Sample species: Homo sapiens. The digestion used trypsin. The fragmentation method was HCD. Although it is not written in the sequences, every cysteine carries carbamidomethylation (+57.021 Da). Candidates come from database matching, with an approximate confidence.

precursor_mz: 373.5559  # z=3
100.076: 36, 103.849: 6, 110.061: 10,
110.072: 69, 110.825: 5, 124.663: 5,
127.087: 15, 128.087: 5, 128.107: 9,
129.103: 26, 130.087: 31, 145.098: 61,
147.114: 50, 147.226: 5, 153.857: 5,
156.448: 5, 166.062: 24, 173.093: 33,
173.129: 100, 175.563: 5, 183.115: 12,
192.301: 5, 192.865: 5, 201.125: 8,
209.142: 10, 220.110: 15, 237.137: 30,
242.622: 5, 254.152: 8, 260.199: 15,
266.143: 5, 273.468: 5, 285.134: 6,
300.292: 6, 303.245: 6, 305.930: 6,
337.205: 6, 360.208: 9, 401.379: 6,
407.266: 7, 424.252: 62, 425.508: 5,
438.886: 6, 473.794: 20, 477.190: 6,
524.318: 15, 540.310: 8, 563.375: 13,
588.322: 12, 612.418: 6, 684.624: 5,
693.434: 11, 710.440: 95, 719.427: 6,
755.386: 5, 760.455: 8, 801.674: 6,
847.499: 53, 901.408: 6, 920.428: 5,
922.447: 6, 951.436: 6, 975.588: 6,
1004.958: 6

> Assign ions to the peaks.
m/z 147.11: y1 +K
m/z 260.20: y2 +I
m/z 407.27: y3 +F
m/z 563.38: y4 +R
m/z 710.44: y5 +F
m/z 847.50: y6 +H
m/z 424.25: y6^2
m/z 473.79: y7^2 +V
m/z 524.32: y8^2 +T
m/z 173.09: b2 +AT
m/z 129.10: y1-H2O
m/z 130.09: y1-NH3
m/z 254.15: b3-H2O
m/z 145.10: a2
m/z 173.13: internal TV-CO
m/z 183.12: internal TV-H2O
m/z 201.13: internal TV
m/z 209.14: internal VH-CO
m/z 237.14: internal VH
m/z 540.31: internal VHFR
m/z 110.07: immonium H

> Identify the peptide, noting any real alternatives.
ATVHFRFIK
Est. probability: 99%

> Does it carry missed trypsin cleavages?
n = 1; after R6.

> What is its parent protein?
GTP-binding protein 1 (GTPBP1, O00178), residues 538 to 546.